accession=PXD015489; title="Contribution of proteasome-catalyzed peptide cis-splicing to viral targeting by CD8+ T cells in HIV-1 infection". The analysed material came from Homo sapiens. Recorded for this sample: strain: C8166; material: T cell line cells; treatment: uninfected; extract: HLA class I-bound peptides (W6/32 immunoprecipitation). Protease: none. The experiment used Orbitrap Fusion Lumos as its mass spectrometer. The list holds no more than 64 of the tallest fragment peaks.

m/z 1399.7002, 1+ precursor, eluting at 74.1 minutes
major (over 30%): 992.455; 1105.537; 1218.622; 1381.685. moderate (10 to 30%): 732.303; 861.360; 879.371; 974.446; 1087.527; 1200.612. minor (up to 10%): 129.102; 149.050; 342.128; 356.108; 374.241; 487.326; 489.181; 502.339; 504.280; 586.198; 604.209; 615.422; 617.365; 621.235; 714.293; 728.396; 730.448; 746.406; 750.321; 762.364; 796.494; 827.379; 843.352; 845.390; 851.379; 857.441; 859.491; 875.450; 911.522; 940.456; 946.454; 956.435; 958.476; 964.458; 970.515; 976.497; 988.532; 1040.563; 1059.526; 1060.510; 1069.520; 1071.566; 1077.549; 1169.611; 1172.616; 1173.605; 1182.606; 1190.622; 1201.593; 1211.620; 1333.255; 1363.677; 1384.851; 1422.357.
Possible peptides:
1. ETEEDKFLLLY, confident, 99%
Formula: C65H98N12O22; Error: +0.8 ppm; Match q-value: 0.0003; Protein: Probable ATP-dependent RNA helicase DDX56 (DDX56, Q9NY93); Position in protein: 239-249; Protein's organism: Homo sapiens; Stretches of unproven order: E1-T2
Matched peaks: 374.241 internal FLL; 487.326 internal FLLL; 489.181 b4; 502.339 internal KFLL; 504.280 internal DKFL; 586.198 b5-H2O; 604.209 b5; 714.293 b6-H2O; 732.303 b6; 796.494 y6; 851.379 a7; 861.360 b7-H2O; 879.371 b7; 911.522 y7; 964.458 a8; 974.446 b8-H2O; 992.455 b8; 1040.563 y8; 1077.549 a9; 1087.527 b9-H2O; 1105.537 b9; 1169.611 y9; 1190.622 a10; 1200.612 b10-H2O; 1201.593 b10-NH3; 1218.622 b10; 1381.685 p-H2O